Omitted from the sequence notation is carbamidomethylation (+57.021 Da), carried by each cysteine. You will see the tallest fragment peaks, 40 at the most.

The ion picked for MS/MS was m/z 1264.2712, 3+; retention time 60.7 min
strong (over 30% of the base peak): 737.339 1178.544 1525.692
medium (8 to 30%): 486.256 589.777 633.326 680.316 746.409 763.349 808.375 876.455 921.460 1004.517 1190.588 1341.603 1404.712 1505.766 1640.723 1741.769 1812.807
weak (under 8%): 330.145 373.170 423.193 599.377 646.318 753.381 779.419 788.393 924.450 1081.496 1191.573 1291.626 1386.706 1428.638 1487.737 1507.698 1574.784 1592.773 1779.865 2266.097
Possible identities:
#1 GVEHPLSGVQGETLTSWSLATDPSYPCLAGPCTFR [99%]
Modifications: only the fixed ones | Matched intensity: 88% | Backbone bonds with an ion: 21 of 34 | Protein: ATPase family AAA domain-containing protein 3B (ATAD3B, Q5T9A4) | Location: 580-614 | Species: Homo sapiens | Order not shown by the fragments: G1-H4, P5-G8, G11-E12, W17-L19, P31-R35
Peaks accounted for: 423.193 = b4, 589.777 = y10++, 646.318 = b13++, 680.316 = y5, 737.339 = y6, 753.381 = b15++, 763.349 = y13++, 788.393 = b16-NH3++, 808.375 = y7, 876.455 = b9, 921.460 = y8, 924.450 = b18-H2O++, 1004.517 = b10, 1081.496 = y9, 1178.544 = y10, 1190.588 = b12, 1291.626 = b13, 1341.603 = y11, 1386.706 = b14-H2O, 1404.712 = b14, 1428.638 = y12, 1487.737 = b15-H2O, 1505.766 = b15, 1507.698 = y27++, 1525.692 = y13, 1574.784 = b16-H2O, 1592.773 = b16, 1640.723 = y14, 1741.769 = y15, 1812.807 = y16, 2266.097 = b22

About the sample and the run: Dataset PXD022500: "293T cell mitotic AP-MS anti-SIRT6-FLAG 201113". Species: Homo sapiens. Sample details: strain: HEK293T; material: cells; treatment: paclitaxel (mitotic arrest); time: mitosis; medium: DMEM with 10% fetal bovine serum; extract: anti-FLAG immunoprecipitation, in-gel digest. For digestion, trypsin was used. Fragment spectra were generated by HCD and measured on Q Exactive HF.